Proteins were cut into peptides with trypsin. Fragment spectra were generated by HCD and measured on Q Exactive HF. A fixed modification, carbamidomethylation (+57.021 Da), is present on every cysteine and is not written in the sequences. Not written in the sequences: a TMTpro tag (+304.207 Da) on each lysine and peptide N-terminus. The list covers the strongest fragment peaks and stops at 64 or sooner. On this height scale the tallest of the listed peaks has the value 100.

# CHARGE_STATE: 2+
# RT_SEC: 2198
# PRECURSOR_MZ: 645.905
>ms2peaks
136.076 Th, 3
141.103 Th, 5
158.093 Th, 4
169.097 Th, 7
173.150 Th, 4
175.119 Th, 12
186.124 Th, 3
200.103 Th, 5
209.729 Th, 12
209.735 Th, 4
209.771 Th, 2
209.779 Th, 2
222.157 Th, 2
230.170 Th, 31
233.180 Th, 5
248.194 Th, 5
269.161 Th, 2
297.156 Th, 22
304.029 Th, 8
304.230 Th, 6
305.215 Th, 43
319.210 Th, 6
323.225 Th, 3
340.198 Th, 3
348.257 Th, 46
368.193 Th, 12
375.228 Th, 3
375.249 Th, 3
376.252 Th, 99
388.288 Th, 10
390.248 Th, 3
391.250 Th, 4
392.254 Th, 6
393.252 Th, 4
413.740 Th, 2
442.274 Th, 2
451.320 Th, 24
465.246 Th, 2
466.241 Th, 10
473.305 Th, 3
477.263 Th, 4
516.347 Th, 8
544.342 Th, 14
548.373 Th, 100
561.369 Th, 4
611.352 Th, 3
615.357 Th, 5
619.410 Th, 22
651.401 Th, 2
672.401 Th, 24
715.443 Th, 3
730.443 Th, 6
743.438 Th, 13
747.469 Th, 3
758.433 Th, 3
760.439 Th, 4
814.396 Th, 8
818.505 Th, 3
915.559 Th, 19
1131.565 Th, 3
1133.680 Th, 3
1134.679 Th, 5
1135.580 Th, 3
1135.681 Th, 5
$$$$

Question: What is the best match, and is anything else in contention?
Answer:
1. APAQAPK [99%]

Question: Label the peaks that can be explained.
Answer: 141.103 [PA-CO internal], 169.097 [PA internal], 200.103 [AQ internal], 297.156 [PAQ internal], 305.215 [intact tag], 348.257 [a1+], 368.193 [PAQA internal], 376.252 [b1+], 451.320 [y1+], 465.246 [PAQAP internal], 473.305 [b2+], 516.347 [a3+], 544.342 [b3+], 548.373 [y2+], 619.410 [y3+], 672.401 [b4+], 715.443 [a5+], 730.443 [y4-NH3+], 743.438 [b5+], 747.469 [y4+], 818.505 [y5+], 915.559 [y6+]

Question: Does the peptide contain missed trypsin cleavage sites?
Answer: No, none.

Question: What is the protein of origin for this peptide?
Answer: Large ribosomal subunit protein eL29 (Rpl29, P25886), residues 141 to 147; it is shared, with other genes numbering 4.

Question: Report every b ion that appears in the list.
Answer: b1, b2, b3, b4 and b5.

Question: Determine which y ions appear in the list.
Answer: y1, y2, y3, y4, y5 and y6.